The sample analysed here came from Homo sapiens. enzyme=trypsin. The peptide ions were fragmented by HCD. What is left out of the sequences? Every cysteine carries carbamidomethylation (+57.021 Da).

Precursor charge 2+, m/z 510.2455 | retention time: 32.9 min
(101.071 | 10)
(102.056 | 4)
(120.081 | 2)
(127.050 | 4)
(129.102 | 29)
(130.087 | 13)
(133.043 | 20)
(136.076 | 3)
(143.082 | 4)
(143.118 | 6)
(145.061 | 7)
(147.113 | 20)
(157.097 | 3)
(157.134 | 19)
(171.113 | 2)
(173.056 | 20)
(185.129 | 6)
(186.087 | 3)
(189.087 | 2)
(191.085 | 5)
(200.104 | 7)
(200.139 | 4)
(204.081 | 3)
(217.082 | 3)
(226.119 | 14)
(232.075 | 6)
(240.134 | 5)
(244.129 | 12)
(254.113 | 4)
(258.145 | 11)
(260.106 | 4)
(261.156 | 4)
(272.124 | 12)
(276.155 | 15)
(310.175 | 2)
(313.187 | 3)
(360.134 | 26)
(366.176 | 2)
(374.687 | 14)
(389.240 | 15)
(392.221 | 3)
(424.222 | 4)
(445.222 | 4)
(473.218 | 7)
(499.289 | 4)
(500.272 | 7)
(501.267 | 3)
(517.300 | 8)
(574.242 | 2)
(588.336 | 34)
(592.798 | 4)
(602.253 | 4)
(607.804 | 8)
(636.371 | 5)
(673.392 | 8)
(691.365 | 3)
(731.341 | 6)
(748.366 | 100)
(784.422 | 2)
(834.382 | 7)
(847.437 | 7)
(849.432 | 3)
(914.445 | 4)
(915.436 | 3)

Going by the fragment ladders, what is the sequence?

The precursor at m/z 510.2455, charge 2+, has a neutral mass of 1018.476 Da.

y ladder, starting at 19.018 for water plus a proton, read from the C-terminus:
y1 147.113: +128.095 = K
y2 276.155: +129.042 = E
y3 389.240: +113.085 = L/I
y4 517.300: +128.060 = Q
y5 588.336: +71.036 = A
y6 748.366: +160.030 = C(+57.02)
y7 847.437: +99.071 = V
The whole peptide (MH+) lies 172.05 above the last y ion, matching a gap that may be D + G (this step gives no order)

b-ion ladder, read starting at the N-terminus, from a single proton (1.007):
b2 173.056: +172.049 = a gap that may be D + G (this step gives no order)
b3 272.124: +99.068 = V

Combined: {172.049}VCAQLEK. These steps give only the mass of each gap. Read L as L or I.

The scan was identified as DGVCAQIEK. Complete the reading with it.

172.049: DG, 172.048 by calculation
Total: 1018.475 Da calculated, 1018.476 Da from the precursor.

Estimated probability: 99%
Assignments:
147.113,y1
276.155,y2
389.240,y3
517.300,y4
588.336,y5
748.366,y6
374.687,y6++
847.437,y7
424.222,y7++
173.056,b2
272.124,b3
129.102,y1-H2O
130.087,y1-NH3
258.145,y2-H2O
499.289,y4-H2O
500.272,y4-NH3
731.341,y6-NH3
366.176,y6-NH3++
254.113,b3-H2O
145.061,a2
244.129,a3
157.097,int GV
200.104,int AQ
204.081,int CA-CO
232.075,int CA
260.106,int VC
313.187,int AQI
360.134,int CAQ
473.218,int CAQI
101.071,immonium Q
102.056,immonium E
133.043,immonium C(cam)